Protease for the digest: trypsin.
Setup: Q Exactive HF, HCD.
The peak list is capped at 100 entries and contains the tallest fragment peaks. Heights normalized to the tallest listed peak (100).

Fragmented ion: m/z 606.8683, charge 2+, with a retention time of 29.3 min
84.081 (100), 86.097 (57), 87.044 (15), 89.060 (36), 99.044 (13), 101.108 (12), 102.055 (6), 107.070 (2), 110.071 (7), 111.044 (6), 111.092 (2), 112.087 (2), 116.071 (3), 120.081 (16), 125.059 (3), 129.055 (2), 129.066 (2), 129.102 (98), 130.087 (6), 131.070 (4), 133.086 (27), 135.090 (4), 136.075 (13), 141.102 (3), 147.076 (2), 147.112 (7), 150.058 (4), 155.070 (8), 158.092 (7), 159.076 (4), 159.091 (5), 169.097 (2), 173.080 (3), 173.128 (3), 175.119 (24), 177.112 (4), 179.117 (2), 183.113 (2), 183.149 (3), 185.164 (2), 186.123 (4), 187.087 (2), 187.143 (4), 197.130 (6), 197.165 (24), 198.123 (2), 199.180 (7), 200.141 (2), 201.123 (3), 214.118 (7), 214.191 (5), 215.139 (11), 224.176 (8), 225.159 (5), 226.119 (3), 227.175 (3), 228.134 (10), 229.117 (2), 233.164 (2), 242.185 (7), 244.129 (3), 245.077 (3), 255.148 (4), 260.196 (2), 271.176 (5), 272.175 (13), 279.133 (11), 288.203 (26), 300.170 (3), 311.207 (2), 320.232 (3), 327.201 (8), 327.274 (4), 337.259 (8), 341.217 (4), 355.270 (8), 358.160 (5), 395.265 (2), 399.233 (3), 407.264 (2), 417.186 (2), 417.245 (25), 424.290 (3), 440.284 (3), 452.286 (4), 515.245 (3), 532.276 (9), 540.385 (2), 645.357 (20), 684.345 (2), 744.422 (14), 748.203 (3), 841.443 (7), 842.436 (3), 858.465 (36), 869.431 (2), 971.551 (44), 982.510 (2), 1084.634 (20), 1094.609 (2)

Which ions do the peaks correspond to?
{"y(1)": 175.12, "y(2)": 288.20, "y(3)": 417.25, "y(4)": 532.28, "y(5)": 645.36, "y(6)": 744.42, "y(7)": 858.47, "y(8)": 971.55, "y(9)": 1084.63, "b(2)": 242.19, "b(3)": 355.27, "y(1)-NH3": 158.09, "y(2)-NH3": 271.18, "y(3)-H2O": 399.23, "y(4)-NH3": 515.25, "y(7)-NH3": 841.44, "b(2)-H2O": 224.18, "b(2)-NH3": 225.16, "b(3)-H2O": 337.26, "b(4)-NH3": 452.29, "a(1)": 101.11, "a(2)": 214.19, "a(3)": 327.27, "int. INV": 327.20, "int. LIN": 341.22, "int. IDE": 358.16, "int. LINV": 440.28, "Imm-K-NH3": 84.08, "Imm-L/I": 86.10, "Imm-E": 102.06, "Imm-R-NH3": 112.09}

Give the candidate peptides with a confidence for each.
* KLINVIDELR (firm, 99%)

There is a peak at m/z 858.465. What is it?
It is y(7) at m/z 858.465: the last 7 residues (NVIDELR), charge 1+.

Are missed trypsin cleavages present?
1; cleavage was missed after K1.